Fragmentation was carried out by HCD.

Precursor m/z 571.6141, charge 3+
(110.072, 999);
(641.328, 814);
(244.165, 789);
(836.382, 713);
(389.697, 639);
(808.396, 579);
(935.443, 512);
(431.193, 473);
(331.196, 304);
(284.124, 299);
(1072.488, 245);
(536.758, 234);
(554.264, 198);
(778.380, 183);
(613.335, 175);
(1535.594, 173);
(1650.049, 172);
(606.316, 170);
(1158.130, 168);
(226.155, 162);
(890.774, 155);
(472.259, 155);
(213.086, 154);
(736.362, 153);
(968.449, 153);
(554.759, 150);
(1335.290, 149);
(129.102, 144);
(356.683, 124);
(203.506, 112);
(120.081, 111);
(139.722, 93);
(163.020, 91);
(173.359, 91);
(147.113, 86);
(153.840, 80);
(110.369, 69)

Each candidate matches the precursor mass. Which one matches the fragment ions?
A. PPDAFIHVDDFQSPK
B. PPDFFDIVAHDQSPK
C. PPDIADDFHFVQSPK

The peptide is PPDAFIHVDDFQSPK (A). b and y ion matches: 13 for A, 4 for B and 4 for C.

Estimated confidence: near certain, 99%
Ion assignments: 147.113 y1 +K; 244.165 y2 +P; 331.196 y3 +S; 606.316 y5 +FQ; 836.382 y7 +DD; 935.443 y8 +V; 1072.488 y9 +H; 536.758 y9 2+; 808.396 y14 2+; 641.328 b6; 778.380 b7 +H; 389.697 b7 2+; 554.264 b10 2+ +VDD; 129.102 y1-H2O; 226.155 y2-H2O; 613.335 a6; 213.086 internal PD; 284.124 internal PDA; 431.193 internal PDAF; 110.072 H immonium; 120.081 F immonium